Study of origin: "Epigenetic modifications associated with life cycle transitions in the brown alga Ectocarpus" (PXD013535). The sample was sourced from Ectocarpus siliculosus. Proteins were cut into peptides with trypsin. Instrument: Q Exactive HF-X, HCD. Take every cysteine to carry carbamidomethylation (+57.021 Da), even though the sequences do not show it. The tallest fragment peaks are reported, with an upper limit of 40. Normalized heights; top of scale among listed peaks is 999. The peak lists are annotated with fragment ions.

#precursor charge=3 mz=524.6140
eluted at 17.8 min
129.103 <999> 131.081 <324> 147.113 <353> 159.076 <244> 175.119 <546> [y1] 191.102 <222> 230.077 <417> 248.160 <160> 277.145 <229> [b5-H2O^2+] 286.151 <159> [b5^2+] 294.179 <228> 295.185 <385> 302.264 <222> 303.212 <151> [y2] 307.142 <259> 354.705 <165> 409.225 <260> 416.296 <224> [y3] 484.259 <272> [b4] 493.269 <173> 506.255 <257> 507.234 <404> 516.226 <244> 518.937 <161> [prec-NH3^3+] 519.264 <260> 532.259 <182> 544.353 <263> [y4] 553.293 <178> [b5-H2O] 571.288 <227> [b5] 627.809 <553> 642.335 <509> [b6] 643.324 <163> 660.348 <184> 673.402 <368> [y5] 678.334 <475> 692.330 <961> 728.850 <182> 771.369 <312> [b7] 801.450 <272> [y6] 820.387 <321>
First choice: RAQQSAEQEQIKR
Conf.: confident, 99%
Chemical formula: C63H110N24O23; Calculated mass: 1570.8176 Da; Mass error: +1.7 ppm; Backbone bonds with an ion: 9 of 12; Protein match: Uncharacterized protein (Esi_0256_0031, D7FTS0); Taxon: Ectocarpus siliculosus; Observed mass: 1570.820 Da; Residues the ladder does not order: R1-Q4